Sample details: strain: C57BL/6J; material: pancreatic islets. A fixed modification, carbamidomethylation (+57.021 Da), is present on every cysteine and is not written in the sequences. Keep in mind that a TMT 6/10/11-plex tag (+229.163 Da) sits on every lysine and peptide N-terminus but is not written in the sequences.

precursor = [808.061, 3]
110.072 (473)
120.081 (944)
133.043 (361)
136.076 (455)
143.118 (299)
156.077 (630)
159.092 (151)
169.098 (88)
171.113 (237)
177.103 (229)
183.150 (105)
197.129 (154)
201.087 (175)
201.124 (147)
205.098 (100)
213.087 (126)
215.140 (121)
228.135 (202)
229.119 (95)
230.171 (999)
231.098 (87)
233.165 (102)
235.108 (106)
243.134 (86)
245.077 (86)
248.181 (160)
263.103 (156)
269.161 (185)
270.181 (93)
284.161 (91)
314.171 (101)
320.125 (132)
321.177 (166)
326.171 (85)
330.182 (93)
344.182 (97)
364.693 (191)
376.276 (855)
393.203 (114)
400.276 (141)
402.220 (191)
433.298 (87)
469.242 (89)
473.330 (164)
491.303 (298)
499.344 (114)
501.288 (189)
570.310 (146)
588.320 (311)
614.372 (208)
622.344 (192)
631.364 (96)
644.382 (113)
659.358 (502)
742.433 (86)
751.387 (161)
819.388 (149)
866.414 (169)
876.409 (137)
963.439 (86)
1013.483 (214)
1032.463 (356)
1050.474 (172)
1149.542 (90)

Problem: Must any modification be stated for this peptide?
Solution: Yes. Modification entry: deamidation on N2.

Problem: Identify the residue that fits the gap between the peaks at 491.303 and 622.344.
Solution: They sit 131.041 apart, and that matches methionine (M) (residue mass 131.040).

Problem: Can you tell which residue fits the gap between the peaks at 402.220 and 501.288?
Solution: The match is valine (V): gap 99.068, residue mass 99.068.

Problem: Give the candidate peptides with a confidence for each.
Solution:
  GN(deam)VSACGSSVFIFDEMDK | 99%

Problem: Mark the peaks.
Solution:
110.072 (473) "unassigned"
120.081 (944) "imm. F"
133.043 (361) "imm. C(cam)"
136.076 (455) "unassigned"
143.118 (299) "unassigned"
156.077 (630) "unassigned"
159.092 (151) "unassigned"
169.098 (88) "unassigned"
171.113 (237) "unassigned"
177.103 (229) "unassigned"
183.150 (105) "unassigned"
197.129 (154) "unassigned"
201.087 (175) "unassigned"
201.124 (147) "unassigned"
205.098 (100) "unassigned"
213.087 (126) "unassigned"
215.140 (121) "unassigned"
228.135 (202) "unassigned"
229.119 (95) "unassigned"
230.171 (999) "whole tag"
231.098 (87) "unassigned"
233.165 (102) "unassigned"
235.108 (106) "unassigned"
243.134 (86) "unassigned"
245.077 (86) "unassigned"
248.181 (160) "unassigned"
263.103 (156) "unassigned"
269.161 (185) "unassigned"
270.181 (93) "unassigned"
284.161 (91) "unassigned"
314.171 (101) "unassigned"
320.125 (132) "unassigned"
321.177 (166) "unassigned"
326.171 (85) "unassigned"
330.182 (93) "unassigned"
344.182 (97) "unassigned"
364.693 (191) "unassigned"
376.276 (855) "y1"
393.203 (114) "unassigned"
400.276 (141) "unassigned"
402.220 (191) "b2"
433.298 (87) "unassigned"
469.242 (89) "unassigned"
473.330 (164) "unassigned"
491.303 (298) "y2"
499.344 (114) "unassigned"
501.288 (189) "b3"
570.310 (146) "b4-H2O"
588.320 (311) "b4"
614.372 (208) "unassigned"
622.344 (192) "y3"
631.364 (96) "a5"
644.382 (113) "unassigned"
659.358 (502) "b5"
742.433 (86) "unassigned"
751.387 (161) "y4"
819.388 (149) "b6"
866.414 (169) "y5"
876.409 (137) "b7"
963.439 (86) "b8"
1013.483 (214) "y6"
1032.463 (356) "b9-H2O"
1050.474 (172) "b9"
1149.542 (90) "b10"